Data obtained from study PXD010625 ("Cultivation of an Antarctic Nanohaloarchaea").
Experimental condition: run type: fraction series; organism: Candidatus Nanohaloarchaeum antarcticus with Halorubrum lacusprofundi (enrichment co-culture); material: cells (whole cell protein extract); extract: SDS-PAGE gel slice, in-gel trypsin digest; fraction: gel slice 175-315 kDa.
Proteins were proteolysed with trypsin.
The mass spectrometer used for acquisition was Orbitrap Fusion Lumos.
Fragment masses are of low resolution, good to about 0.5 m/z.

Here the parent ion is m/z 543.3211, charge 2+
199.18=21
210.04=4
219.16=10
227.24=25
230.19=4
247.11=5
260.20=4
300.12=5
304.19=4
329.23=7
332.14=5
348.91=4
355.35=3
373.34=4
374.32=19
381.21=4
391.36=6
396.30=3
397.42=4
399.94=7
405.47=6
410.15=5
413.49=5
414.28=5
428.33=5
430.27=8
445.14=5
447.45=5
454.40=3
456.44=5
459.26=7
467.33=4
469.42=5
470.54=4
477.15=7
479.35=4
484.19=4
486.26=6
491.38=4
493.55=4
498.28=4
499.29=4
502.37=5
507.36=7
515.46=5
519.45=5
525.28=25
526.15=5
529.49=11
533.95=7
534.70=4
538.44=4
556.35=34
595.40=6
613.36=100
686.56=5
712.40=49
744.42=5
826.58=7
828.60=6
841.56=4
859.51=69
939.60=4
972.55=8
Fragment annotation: [(199.18, "a2"), (227.24, "b2"), (374.32, "b3"), (459.26, "y5"), (502.37, "a5"), (556.35, "y6"), (595.40, "y7-H2O"), (613.36, "y7"), (712.40, "y8"), (841.56, "y9-H2O"), (859.51, "y9"), (939.60, "b10"), (972.55, "y10")]
Peptide: LLFVGPPGTGK - weak, 50% or ILFVGPPGTGK - weak, 50%
Leucine and isoleucine cannot be told apart here.
Neutral mass: 1084.628 Da